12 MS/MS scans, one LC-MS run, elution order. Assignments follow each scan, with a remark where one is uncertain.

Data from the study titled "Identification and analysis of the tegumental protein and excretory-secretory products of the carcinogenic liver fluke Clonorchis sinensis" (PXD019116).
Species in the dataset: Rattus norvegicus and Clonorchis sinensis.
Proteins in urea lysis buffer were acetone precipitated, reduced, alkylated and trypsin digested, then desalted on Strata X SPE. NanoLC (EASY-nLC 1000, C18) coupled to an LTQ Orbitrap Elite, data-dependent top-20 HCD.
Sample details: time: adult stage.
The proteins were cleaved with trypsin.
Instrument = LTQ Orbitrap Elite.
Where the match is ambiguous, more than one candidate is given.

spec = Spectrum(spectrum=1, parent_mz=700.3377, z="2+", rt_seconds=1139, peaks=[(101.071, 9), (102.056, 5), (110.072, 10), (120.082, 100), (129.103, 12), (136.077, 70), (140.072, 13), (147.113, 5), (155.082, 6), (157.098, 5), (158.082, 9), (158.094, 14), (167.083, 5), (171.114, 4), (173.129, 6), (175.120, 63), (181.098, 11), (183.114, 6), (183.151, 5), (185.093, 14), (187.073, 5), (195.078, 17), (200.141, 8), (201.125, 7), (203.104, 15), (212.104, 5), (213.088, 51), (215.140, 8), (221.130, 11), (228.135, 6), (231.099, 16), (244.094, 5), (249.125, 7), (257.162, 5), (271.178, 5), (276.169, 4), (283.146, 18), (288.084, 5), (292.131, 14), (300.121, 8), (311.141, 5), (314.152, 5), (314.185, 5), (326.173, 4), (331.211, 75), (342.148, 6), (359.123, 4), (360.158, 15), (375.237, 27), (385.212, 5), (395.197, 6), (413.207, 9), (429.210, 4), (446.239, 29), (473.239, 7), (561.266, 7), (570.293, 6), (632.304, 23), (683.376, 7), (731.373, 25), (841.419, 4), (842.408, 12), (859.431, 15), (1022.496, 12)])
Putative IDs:
  ETFYQVADDGVR, 99%
Ions assigned:
y1: 175.120
y3: 331.211
y4: 446.239
y5: 561.266
y6: 632.304
y7: 731.373
y8: 859.431
y9: 1022.496
b2: 231.099
y1-NH3: 158.094
y2-NH3: 257.162
y3-NH3: 314.185
y4-NH3: 429.210
y8-H2O: 841.419
y8-NH3: 842.408
b2-H2O: 213.088
b3-H2O: 360.158
a1: 102.056
a2: 203.104
internal GV-CO: 129.103
internal GV: 157.098
internal VA: 171.114
internal AD: 187.073
internal QV-CO: 200.141
internal TF-CO: 221.130
internal QV: 228.135
internal TF: 249.125
internal FY-CO: 283.146
internal DDG: 288.084
internal YQ: 292.131
internal FY: 311.141
internal ADDG: 359.123
imm(Q): 101.071
imm(F): 120.082
imm(Y): 136.077

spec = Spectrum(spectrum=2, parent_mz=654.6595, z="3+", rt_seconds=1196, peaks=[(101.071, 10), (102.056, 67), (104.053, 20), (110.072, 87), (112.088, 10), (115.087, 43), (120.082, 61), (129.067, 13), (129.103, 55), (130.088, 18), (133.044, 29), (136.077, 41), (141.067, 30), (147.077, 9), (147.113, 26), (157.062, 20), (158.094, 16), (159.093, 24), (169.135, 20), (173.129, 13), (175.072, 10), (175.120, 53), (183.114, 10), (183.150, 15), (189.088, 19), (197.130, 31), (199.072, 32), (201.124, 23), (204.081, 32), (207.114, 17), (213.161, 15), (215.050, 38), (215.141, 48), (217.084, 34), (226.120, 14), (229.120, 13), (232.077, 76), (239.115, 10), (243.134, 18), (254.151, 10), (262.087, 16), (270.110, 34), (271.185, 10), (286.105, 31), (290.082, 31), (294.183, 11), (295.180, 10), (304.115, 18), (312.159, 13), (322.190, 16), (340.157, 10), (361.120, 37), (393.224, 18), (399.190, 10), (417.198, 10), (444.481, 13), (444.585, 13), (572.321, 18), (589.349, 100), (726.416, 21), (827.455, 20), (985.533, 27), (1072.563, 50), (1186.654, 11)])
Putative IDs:
  AC[Carbamidomethyl]ELSSELSGTTHPVAFR, 75%
Ions assigned:
y1: 175.120
y2: 322.190
y3: 393.224
y5: 589.349
y5++: 295.180
y6: 726.416
y7: 827.455
y9: 985.533
y10: 1072.563
b2: 232.077
b3: 361.120
y1-NH3: 158.094
y5-NH3: 572.321
a2: 204.081
internal SSE-H2O: 286.105
internal SSE: 304.115
internal ELSS: 417.198
imm(E): 102.056
imm(H): 110.072
imm(R-NH3): 112.088
imm(F): 120.082
imm(C(cam)): 133.044

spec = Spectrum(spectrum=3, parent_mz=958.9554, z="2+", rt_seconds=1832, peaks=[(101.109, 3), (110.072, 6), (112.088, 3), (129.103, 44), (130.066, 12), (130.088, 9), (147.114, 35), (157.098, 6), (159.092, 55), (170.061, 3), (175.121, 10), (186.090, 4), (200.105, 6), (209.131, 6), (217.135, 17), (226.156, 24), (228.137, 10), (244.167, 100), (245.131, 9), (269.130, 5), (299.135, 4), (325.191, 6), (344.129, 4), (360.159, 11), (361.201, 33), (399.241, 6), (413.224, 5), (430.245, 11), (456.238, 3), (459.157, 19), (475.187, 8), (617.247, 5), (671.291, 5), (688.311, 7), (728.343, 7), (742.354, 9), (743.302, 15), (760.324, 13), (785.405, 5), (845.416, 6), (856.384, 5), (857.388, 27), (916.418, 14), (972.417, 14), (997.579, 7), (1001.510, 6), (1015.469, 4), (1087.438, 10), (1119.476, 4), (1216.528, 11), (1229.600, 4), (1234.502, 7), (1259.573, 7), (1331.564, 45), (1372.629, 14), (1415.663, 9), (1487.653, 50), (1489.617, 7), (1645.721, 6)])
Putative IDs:
  GVPFDDERIPMDDWPK, 90%
Ions assigned:
y1: 147.114
y2: 244.167
y3: 430.245
b2: 157.098
b7: 760.324
b8: 916.418
b12: 1372.629
b13: 1487.653
y1-NH3: 130.088
y3-NH3: 413.224
y13-H2O: 1645.721
a2: 129.103
a3: 226.156
internal PF-CO: 217.135
internal PF: 245.131
internal PMD: 344.129
internal PFD: 360.159
internal PMDD: 459.157
internal PFDD: 475.187
imm(K): 101.109
imm(R-NH3): 112.088
imm(W): 159.092

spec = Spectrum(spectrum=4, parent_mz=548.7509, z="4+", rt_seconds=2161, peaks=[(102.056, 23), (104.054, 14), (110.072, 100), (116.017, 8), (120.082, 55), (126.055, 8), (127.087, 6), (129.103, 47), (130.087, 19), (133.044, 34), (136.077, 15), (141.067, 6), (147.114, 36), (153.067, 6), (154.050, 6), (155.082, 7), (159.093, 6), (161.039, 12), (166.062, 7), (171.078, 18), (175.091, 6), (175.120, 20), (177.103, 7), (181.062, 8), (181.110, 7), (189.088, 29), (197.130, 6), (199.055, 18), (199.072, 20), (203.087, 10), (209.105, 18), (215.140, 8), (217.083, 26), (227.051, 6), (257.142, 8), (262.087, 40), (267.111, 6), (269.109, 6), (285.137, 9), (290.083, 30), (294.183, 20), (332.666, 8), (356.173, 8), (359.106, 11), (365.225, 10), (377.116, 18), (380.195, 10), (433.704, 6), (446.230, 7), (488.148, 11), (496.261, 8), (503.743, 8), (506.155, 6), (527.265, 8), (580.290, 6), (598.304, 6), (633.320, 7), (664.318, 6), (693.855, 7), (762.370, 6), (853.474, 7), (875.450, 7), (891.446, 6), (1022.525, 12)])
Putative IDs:
  C[Carbamidomethyl]ESEANN[Deamidated]GVAHFLEHMAFK, 60%
  C[Carbamidomethyl]ESEANNGVAHFLEHMAFK isolated at M+1, 20%
  C[Carbamidomethyl]ESEAN[Deamidated]NGVAHFLEHMAFK, 10%
Ions assigned for the first candidate:
y1: 147.114
y2: 294.183
y3: 365.225
y4: 496.261
y5: 633.320
y6: 762.370
y7: 875.450
y8: 1022.525
y9++: 580.290
y12++: 693.855
b2: 290.083
b3: 377.116
b4: 506.155
y1-H2O: 129.103
y1-NH3: 130.087
b3-H2O: 359.106
b4-H2O: 488.148
a1: 133.044
a2: 262.087
internal MA-CO: 175.091
internal AH-CO: 181.110
internal ES-CO: 189.088
internal ES-H2O: 199.072
internal MA: 203.087
internal AH: 209.105
internal ES: 217.083
internal HF-CO: 257.142
internal EH: 267.111
internal HM: 269.109
internal HF: 285.137
internal AHF: 356.173
internal LEH: 380.195
internal HFLE: 527.265
imm(E): 102.056
imm(M): 104.054
imm(H): 110.072
imm(F): 120.082

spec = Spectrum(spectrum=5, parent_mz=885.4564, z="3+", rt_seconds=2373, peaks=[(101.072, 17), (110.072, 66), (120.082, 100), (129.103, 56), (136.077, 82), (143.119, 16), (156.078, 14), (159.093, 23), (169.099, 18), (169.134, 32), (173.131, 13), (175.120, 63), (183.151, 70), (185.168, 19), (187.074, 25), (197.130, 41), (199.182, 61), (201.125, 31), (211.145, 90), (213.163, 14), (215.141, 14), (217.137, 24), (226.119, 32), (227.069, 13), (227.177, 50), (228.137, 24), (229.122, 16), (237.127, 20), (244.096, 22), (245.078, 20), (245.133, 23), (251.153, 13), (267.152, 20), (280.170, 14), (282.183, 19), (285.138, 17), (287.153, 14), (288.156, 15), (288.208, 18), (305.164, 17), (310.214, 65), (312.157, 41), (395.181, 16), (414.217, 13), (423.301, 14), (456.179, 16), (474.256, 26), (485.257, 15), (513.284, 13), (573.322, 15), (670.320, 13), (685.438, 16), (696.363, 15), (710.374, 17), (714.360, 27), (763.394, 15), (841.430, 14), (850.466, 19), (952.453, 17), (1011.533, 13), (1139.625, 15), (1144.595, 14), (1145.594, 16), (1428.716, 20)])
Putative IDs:
  ADEDFPIVIQPPADGTLYHVPAMR isolated at M+2, 75%
Ions assigned:
y1: 175.120
y4: 474.256
y5: 573.322
y6: 710.374
y10: 1144.595
y13++: 714.360
b2: 187.074
y8-NH3++: 485.257
internal ADG: 244.096
internal PIV: 310.214
internal LYH: 414.217
internal PIVI: 423.301
internal LYHV: 513.284
imm(Q): 101.072
imm(H): 110.072
imm(F): 120.082
imm(Y): 136.077
y10 13C: 1145.594

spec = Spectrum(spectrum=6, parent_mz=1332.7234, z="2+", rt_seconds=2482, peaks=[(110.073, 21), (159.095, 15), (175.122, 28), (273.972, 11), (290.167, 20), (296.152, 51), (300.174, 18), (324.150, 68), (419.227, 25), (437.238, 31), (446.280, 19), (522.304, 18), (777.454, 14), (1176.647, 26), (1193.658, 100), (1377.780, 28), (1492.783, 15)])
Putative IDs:
  HWLLNLHQEDAIPPPEVVESALR isolated at M+1, 85%
Ions assigned:
y1: 175.122
y4: 446.280
y11: 1193.658
y13: 1377.780
y14: 1492.783
b2: 324.150
b3: 437.238
b6: 777.454
y11-NH3: 1176.647
b3-H2O: 419.227
a2: 296.152
internal WL: 300.174
imm(H): 110.073
imm(W): 159.095

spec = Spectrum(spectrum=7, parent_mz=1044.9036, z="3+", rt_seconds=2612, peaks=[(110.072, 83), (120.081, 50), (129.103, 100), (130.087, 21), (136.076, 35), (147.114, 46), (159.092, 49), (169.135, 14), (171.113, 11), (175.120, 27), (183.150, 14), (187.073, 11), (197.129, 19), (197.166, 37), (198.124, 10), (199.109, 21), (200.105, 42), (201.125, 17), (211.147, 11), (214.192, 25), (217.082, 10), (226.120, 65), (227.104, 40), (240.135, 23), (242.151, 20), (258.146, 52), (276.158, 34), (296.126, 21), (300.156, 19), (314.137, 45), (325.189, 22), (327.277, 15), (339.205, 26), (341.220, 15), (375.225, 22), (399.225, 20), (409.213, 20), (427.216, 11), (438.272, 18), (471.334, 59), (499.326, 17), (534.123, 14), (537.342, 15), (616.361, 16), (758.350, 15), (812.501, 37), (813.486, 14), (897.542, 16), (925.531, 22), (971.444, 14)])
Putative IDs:
  KISGLPESLPQINWDAYAHTVPVAGLVEK, 90%
Ions assigned:
y1: 147.114
y2: 276.158
y3: 375.225
y6: 616.361
y8: 812.501
b5: 499.326
b9: 925.531
y1-H2O: 129.103
y1-NH3: 130.087
y2-H2O: 258.146
a2: 214.192
a5: 471.334
a9: 897.542
internal AGL: 242.151
internal PES-H2O: 296.126
internal PES: 314.137
internal PVAG: 325.189
internal LPQ: 339.205
internal VAGL: 341.220
internal GLVE: 399.225
internal PVAGL: 438.272
internal PVAGLV: 537.342
imm(H): 110.072
imm(Y): 136.076
imm(W): 159.092

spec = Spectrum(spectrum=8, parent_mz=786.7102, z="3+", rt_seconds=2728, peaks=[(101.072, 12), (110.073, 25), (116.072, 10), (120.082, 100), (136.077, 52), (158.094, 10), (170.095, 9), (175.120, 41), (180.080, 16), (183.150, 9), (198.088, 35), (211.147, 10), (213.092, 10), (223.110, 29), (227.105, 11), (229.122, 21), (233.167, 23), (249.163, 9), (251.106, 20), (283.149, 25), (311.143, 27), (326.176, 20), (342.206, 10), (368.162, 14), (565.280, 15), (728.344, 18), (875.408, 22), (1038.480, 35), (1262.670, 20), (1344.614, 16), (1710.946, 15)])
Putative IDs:
  SYVTHETQNFIYFYFQDR, 90%
Ions assigned:
y1: 175.120
y4: 565.280
y5: 728.344
y6: 875.408
y7: 1038.480
b2: 251.106
y1-NH3: 158.094
a2: 223.110
internal YF-CO: 283.149
internal YF: 311.143
internal THE: 368.162
imm(Q): 101.072
imm(H): 110.073
imm(F): 120.082
imm(Y): 136.077

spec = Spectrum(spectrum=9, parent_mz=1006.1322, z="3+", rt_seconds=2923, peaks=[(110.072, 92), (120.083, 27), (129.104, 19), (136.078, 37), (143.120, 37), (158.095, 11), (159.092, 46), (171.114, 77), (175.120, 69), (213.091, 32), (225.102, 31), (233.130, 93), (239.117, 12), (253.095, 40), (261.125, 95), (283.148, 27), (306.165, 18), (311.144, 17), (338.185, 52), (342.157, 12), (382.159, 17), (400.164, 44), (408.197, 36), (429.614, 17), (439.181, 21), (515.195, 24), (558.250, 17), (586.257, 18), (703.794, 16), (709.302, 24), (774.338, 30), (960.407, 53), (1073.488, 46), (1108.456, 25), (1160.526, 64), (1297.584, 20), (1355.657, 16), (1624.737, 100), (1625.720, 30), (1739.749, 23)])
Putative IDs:
  VAIPYFWDHFDPETHSIWFC[Carbamidomethyl]EYR isolated at M+1, 90%
Ions assigned:
y1: 175.120
y2: 338.185
y5: 774.338
y6: 960.407
y7: 1073.488
y8: 1160.526
y9: 1297.584
y12: 1624.737
y13: 1739.749
b2: 171.114
y1-NH3: 158.095
a2: 143.120
internal HS: 225.102
internal PY-CO: 233.130
internal TH: 239.117
internal DH: 253.095
internal PY: 261.125
internal YF-CO: 283.148
internal YF: 311.144
internal DHF: 400.164
internal PYF: 408.197
internal DHFD: 515.195
internal PYFWD: 709.302
imm(H): 110.072
imm(F): 120.083
imm(Y): 136.078
imm(W): 159.092

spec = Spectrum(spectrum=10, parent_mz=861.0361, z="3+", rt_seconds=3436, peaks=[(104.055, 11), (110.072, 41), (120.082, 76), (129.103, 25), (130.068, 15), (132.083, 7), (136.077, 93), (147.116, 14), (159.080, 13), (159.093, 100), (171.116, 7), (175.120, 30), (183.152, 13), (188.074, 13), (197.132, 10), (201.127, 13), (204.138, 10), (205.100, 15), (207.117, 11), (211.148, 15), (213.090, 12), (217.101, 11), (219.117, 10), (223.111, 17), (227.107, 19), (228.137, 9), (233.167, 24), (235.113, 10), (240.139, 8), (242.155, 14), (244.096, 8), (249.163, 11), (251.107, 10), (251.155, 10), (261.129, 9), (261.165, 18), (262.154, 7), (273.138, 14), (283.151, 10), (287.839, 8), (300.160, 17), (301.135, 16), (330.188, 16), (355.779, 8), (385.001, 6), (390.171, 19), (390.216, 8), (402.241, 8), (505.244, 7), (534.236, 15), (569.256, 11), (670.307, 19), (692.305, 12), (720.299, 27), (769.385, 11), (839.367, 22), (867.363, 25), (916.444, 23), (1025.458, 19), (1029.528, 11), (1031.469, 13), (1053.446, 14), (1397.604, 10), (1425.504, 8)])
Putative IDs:
  FRDDGEFWMSYDDFVTC[Carbamidomethyl]FSR isolated at M+1, 99%
Ions assigned:
y1: 175.120
y2: 262.154
y4: 569.256
y5: 670.307
y6: 769.385
y7: 916.444
y8: 1031.469
b4: 534.236
b6: 720.299
b7: 867.363
b8: 1053.446
a6: 692.305
a8: 1025.458
internal SY-CO: 223.111
internal SY: 251.107
imm(M): 104.055
imm(F): 120.082
imm(Y): 136.077
imm(W): 159.093

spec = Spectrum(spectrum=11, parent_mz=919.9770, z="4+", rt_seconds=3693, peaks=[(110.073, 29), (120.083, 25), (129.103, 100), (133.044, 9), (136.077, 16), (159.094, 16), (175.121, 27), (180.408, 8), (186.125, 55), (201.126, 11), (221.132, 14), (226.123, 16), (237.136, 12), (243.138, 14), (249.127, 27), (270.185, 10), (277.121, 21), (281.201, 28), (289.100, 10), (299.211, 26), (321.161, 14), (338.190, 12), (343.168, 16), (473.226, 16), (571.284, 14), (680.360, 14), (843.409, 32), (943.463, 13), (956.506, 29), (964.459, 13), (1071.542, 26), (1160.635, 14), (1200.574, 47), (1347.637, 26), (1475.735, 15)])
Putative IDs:
  GKLFELC[Carbamidomethyl]QAIVHSFPTGSIDKFEDIYGWVYR isolated at M+1, 90%
Ions assigned:
y1: 175.121
y2: 338.190
y5: 680.360
y6: 843.409
y7: 956.506
y8: 1071.542
y9: 1200.574
y10: 1347.637
y11: 1475.735
y24+++: 943.463
b2: 186.125
b3: 299.211
b10: 1160.635
y2-NH3: 321.161
b3-H2O: 281.201
internal SI: 201.126
internal VH: 237.136
internal FE-CO: 249.127
internal FE: 277.121
internal C[Carbamidomethyl]Q: 289.100
imm(H): 110.073
imm(F): 120.083
imm(C(cam)): 133.044
imm(Y): 136.077
imm(W): 159.094

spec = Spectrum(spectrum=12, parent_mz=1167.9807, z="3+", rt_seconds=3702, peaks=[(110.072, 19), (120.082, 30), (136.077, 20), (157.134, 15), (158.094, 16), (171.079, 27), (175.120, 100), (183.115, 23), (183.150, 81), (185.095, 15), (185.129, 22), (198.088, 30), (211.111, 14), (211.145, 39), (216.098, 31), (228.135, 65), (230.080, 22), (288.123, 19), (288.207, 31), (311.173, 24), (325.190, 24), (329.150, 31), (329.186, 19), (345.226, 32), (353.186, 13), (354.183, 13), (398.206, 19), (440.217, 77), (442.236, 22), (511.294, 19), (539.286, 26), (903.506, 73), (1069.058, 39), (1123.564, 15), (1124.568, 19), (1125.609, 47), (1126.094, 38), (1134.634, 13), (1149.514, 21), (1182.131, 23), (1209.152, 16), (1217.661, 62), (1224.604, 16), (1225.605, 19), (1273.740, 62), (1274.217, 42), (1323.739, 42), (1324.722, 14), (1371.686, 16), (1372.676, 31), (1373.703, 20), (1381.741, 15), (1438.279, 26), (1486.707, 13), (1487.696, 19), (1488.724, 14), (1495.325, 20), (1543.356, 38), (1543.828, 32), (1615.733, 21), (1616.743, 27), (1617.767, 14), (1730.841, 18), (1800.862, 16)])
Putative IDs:
  LNTSPINDVIAILSEDTFQRPIYAGNAVVTLR isolated at M+1, 90%
Ions assigned:
y1: 175.120
y2: 288.207
y12: 1273.740
y16++: 903.506
y19++: 1069.058
y20++: 1125.609
y21++: 1182.131
y22++: 1217.661
y23++: 1274.217
y24++: 1323.739
y26++: 1438.279
y28++: 1543.356
b2: 228.135
b3: 329.186
y1-NH3: 158.094
y22-NH3++: 1209.152
b2-NH3: 211.111
b3-H2O: 311.173
b4-H2O: 398.206
internal IA-CO: 157.134
internal PI-CO: 183.150
internal SP: 185.095
internal IA: 185.129
internal NT-H2O: 198.088
internal PI: 211.145
internal NT: 216.098
internal ND: 230.080
internal PIN: 325.190
internal NDV: 329.150
internal PIND: 440.217
internal PINDV: 539.286
imm(F): 120.082
imm(Y): 136.077